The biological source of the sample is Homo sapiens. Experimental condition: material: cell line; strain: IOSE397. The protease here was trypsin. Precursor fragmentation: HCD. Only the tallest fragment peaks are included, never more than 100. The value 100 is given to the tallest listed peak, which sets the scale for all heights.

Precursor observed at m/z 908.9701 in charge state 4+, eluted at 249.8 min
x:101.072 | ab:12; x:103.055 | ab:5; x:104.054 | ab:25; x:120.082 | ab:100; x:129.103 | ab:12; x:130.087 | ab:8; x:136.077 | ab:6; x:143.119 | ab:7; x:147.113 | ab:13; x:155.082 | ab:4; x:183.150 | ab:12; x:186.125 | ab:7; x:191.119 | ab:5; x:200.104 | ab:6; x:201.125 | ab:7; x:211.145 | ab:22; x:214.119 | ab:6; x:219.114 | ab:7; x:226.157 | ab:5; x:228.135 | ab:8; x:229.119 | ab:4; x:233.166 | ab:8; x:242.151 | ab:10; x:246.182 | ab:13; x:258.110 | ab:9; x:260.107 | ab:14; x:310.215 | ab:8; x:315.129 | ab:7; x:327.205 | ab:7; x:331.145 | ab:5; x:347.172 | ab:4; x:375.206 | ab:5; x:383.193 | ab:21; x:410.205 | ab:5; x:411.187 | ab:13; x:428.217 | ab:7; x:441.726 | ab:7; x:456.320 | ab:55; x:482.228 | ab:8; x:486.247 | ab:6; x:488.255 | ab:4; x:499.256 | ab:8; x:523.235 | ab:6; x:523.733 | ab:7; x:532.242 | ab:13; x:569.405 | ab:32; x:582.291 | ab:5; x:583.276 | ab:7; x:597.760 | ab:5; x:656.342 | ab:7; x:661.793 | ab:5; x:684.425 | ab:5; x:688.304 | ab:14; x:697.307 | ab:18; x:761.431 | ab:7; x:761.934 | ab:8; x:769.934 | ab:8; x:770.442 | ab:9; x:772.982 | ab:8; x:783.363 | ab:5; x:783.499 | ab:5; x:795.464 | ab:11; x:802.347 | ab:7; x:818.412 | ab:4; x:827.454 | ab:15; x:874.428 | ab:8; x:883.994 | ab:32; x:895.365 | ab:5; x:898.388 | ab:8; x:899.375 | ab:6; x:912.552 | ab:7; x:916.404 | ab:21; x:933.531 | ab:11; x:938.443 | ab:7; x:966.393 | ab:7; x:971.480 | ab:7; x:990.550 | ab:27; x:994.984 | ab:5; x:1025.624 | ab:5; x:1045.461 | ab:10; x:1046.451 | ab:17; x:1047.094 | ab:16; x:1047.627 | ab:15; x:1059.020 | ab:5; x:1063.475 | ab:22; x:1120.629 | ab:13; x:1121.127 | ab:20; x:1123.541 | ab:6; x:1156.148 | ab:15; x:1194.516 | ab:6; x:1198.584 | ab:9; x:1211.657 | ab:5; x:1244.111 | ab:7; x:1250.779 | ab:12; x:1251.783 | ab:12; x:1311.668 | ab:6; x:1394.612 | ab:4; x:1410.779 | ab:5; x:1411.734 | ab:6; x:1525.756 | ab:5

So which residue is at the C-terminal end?
The residue is lysine (K).

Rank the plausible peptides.
- QEGIATSDNFMQAFLNVLDQC[Carbamidomethyl]PKLEVDIPLVK [firm, 99%]

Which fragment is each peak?
147.113 (y1 +K), 246.182 (y2 +V), 456.320 (y4 +PL), 569.405 (y5 +I), 684.425 (y6 +D), 783.499 (y7 +V), 912.552 (y8 +E), 1025.624 (y9 +L), 1250.779 (y11 +PK), 769.934 (y13^2 +QC[Carbamidomethyl]), 827.454 (y14^2 +D), 883.994 (y15^2 +L), 933.531 (y16^2 +V), 990.550 (y17^2 +N), 1047.094 (y18^2 +L), 1120.629 (y19^2 +F), 1156.148 (y20^2 +A), 258.110 (b2 +QE), 315.129 (b3 +G), 428.217 (b4 +I), 499.256 (b5 +A), 916.404 (b9), 1063.475 (b10 +F), 1194.516 (b11 +M), 129.103 (y1-H2O), 130.087 (y1-NH3), 761.431 (y13-NH3^2), 1211.657 (y21-NH3^2), 410.205 (b4-H2O), 411.187 (b4-NH3), 482.228 (b5-NH3), 582.291 (b6-H2O), 583.276 (b6-NH3), 898.388 (b9-H2O), 899.375 (b9-NH3), 1045.461 (b10-H2O), 1046.451 (b10-NH3), 101.072 (a1), 183.150 (int. IP-CO), 186.125 (int. NV-CO), 191.119 (int. AF-CO), 200.104 (int. QA), 201.125 (int. LD-CO), 211.145 (int. IP), 214.119 (int. NV), 219.114 (int. AF), 226.157 (int. PK), 228.135 (int. LN), 229.119 (int. LD), 242.151 (int. GIA), 260.107 (int. MQ), 310.215 (int. PLV), 327.205 (int. LNV), 331.145 (int. MQA), 347.172 (int. QAF), 375.206 (int. FLN), 104.054 (imm M), 120.082 (imm F), 761.934 (y13-NH3^2 M+1), 770.442 (y13^2 M+1), 1121.127 (y19^2 M+1), 1251.783 (y11 M+1)

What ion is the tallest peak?
m/z 120.082 is due to imm F, that is, the immonium ion of phenylalanine.